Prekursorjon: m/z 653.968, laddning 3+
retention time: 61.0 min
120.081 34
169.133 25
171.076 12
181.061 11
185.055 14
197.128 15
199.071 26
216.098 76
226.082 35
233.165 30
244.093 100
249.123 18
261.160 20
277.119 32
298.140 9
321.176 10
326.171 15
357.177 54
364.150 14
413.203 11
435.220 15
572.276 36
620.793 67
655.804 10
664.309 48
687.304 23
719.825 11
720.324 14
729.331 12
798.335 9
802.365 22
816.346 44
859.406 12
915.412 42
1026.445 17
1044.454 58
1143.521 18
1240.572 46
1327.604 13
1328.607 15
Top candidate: NELFESPVEVEDHNSSK
Assignment confidence: confident, 99%
Chemical formula: C83H126N22O33
Calculated mass: 1958.8858 Da
From protein: (thale cress) hypothetical protein (At2g30710, A0A178VNP5)
Protein's organism: Arabidopsis thaliana
Precursor neutral mass: 1958.882 Da
Identified fragments: 120.081 -> Imm-F, 169.133 -> internal PV-28, 197.128 -> internal PV, 216.098 -> a2, 226.082 -> b2-18, 233.165 -> internal LF-28, 244.093 -> b2, 249.123 -> internal FE-28, 261.160 -> internal LF, 277.119 -> internal FE, 321.176 -> y3, 326.171 -> internal PVE, 357.177 -> b3, 364.150 -> internal FES, 413.203 -> internal ESPV, 435.220 -> y4, 572.276 -> y5, 620.793 -> y11^2, 664.309 -> y12^2, 687.304 -> y6, 719.825 -> y13-18^2, 720.324 -> b6, 798.335 -> y7-18, 802.365 -> y14^2, 816.346 -> y7, 915.412 -> y8, 1026.445 -> y9-18, 1044.454 -> y9, 1143.521 -> y10, 1240.572 -> y11, 1327.604 -> y12, 1328.607 -> y12 13C

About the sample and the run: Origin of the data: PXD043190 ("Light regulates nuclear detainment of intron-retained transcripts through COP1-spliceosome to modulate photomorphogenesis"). The sample originates from Arabidopsis thaliana. The sample: genotype: DCS3 overexpression (HA tag); treatment: immunoprecipitation bait DCS3 (HA tag). Proteins were digested with trypsin. Note that the data were acquired on Orbitrap Fusion with HCD fragmentation.